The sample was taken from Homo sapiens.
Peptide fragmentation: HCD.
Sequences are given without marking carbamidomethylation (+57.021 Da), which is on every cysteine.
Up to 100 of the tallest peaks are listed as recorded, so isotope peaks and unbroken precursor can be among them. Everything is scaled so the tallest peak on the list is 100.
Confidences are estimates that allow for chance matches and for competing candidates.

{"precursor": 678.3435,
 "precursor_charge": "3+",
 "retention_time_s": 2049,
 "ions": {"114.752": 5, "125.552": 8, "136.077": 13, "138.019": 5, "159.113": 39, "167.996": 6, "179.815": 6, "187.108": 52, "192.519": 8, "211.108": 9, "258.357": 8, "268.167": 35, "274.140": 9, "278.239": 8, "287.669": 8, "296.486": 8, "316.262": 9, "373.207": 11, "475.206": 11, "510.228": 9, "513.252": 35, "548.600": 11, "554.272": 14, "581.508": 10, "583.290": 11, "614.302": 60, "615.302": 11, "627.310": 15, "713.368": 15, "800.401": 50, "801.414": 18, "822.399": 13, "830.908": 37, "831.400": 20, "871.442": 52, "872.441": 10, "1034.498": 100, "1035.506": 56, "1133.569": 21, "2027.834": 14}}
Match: VSVSPTNNTVYASVTHSNR
Reliability: 99%
Modifications: none | Calculated monoisotopic mass: 2031.9974 Da | Error: +5.5 ppm | Matched intensity: 75% | Bond coverage: 9 of 18 | Protein: SLAM family member 6 (SLAMF6, Q96DU3) | Position in protein: 275-293 | Taxon: Homo sapiens | Neutral mass: 2032.009 Da
Peak identities: {"513.252": "y4", "614.302": "y5", "713.368": "y6", "800.401": "y7", "871.442": "y8", "1034.498": "y9", "1133.569": "y10", "830.908": "y15++", "187.108": "b2", "373.207": "b4", "822.399": "y15-NH3++", "268.167": "b3-H2O", "159.113": "a2", "274.140": "internal SVS", "627.310": "internal PTNNTV", "136.077": "imm(Y)", "615.302": "y5 iso1", "872.441": "y8 iso1", "1035.506": "y9 iso1"}